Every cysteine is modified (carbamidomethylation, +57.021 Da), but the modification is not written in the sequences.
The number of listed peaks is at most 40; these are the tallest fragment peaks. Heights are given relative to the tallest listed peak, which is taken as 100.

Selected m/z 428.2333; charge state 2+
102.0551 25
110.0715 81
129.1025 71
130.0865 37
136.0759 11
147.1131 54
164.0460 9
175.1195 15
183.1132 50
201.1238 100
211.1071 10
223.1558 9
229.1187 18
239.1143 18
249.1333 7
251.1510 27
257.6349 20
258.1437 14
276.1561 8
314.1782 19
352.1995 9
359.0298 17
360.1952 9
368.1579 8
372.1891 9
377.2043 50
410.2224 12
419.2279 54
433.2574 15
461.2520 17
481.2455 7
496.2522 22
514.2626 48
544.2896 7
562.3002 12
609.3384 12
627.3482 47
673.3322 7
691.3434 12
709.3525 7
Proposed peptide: EVLHTEK, probability 99%
Mass error: +2.6 ppm
Bonds covered: 5 of 6
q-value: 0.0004
Precursor neutral mass: 854.452 Da
What each peak is:
102.0551 25 a1
110.0715 81 immonium H
129.1025 71 y1-18
130.0865 37 y1-17
136.0759 11 ?
147.1131 54 y1
164.0460 9 ?
175.1195 15 ?
183.1132 50 ?
201.1238 100 a2
211.1071 10 b2-18
223.1558 9 LH-28 internal
229.1187 18 b2
239.1143 18 HT internal
249.1333 7 ?
251.1510 27 LH internal
257.6349 20 y4^2
258.1437 14 y2-18
276.1561 8 y2
314.1782 19 y5^2
352.1995 9 LHT internal
359.0298 17 ?
360.1952 9 ?
368.1579 8 HTE internal
372.1891 9 ?
377.2043 50 y3
410.2224 12 ?
419.2279 54 parent-18^2
433.2574 15 ?
461.2520 17 b4-18
481.2455 7 ?
496.2522 22 y4-18
514.2626 48 y4
544.2896 7 ?
562.3002 12 b5-18
609.3384 12 y5-18
627.3482 47 y5
673.3322 7 ?
691.3434 12 b6-18
709.3525 7 b6

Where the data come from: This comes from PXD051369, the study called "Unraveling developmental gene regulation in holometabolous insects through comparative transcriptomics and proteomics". The sample is from Bombyx mori. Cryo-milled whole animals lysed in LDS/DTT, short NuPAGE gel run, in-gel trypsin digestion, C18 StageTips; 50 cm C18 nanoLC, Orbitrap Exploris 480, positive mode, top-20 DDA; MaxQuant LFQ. Recorded for this sample: material: whole animal; time: pupa, day 3 post-pupation; stage: pupa. Enzyme used for proteolysis: trypsin. How were the spectra acquired? On Orbitrap Exploris 480, using HCD.